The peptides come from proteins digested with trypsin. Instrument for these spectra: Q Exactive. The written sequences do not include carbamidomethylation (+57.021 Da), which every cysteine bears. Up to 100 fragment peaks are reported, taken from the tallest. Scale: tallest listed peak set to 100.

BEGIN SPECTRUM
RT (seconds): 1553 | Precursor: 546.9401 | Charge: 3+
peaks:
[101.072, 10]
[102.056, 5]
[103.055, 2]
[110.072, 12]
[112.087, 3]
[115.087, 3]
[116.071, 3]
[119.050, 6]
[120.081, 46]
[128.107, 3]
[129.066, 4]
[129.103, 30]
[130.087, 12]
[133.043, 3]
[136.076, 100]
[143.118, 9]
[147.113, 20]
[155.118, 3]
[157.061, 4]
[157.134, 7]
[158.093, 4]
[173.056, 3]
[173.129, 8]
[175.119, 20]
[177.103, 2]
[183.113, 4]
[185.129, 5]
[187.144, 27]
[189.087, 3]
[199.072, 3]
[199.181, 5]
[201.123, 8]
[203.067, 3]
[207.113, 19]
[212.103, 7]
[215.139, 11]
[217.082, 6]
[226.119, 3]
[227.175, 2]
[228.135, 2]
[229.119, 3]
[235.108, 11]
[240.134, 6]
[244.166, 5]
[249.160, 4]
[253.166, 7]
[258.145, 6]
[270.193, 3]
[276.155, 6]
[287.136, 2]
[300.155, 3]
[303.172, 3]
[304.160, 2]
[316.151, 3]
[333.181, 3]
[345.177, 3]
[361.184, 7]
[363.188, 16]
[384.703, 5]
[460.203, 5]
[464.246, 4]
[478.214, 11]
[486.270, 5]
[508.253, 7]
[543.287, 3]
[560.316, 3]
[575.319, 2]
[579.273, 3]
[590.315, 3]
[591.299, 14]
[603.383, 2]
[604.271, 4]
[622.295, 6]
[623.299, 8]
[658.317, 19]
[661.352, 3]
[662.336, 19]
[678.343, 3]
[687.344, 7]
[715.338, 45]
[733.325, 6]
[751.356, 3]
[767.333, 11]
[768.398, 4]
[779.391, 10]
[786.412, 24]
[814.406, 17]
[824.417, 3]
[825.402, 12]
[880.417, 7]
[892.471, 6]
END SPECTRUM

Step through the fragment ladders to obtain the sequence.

The 3+ precursor ion, m/z 546.9401, has neutral mass 1637.798 Da.

y ladder, read from the C-terminal end, beginning with water plus a proton (19.018):
y1 147.113: +128.095 = K
y2 276.155: +129.042 = E
y3 363.188: +87.033 = S
y4 478.214: +115.026 = maybe D
y5 591.299: +113.085 = L/I
y6 662.336: +71.037 = A
y7 825.402: +163.066 = Y
Between the last y ion and the whole peptide (MH+): 813.40 = an unresolved gap

b series, read from the N-terminus, beginning at a proton (1.007):
b2 270.193: +269.186 = a gap that fits L/I + R (order open)
b4 486.270: +216.077 = a gap that fits D + T, or E + S (order open)
b5 543.287: +57.017 = G
b6 658.317: +115.030 = D
b7 715.338: +57.021 = G
b8 814.406: +99.068 = V

These singly charged ions give only part of the sequence: <269.186><216.077>GDGVYAL<115.026>SEK. Read L as L or I.

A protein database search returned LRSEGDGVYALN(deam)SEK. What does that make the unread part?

269.186 = LR (calculated 269.185)
216.077 = SE (calculated 216.075)
115.026 = N(deam) (calculated 115.027)
Whole peptide: calculated 1637.790 Da, measured 1637.798.

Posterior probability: 99%
Interpreted peaks: imm(Y) 136.08, b7 715.34, y1-H2O 129.10, a8 786.41, y1 147.11, b6 658.32, internal YA-CO 207.11, y6 662.34, b8 814.41, y3 363.19, y5 591.30, y7 825.40, y1-NH3 130.09, internal YA 235.11, y4 478.21, internal LN(deam)-CO 201.12, b2-NH3 253.17, a7 687.34, internal AL-CO 157.13, y2 276.16, internal SE 217.08, y2-H2O 258.15, b4 486.27, imm(E) 102.06, internal AL 185.13, y4-H2O 460.20, internal LN(deam)S 316.15, b5 543.29, internal SE-CO 189.09, y3-H2O 345.18, internal SE-H2O 199.07, internal ALN(deam) 300.16, internal LN(deam) 229.12, imm(R-NH3) 112.09, internal GD 173.06, b2 270.19, internal N(deam)S 203.07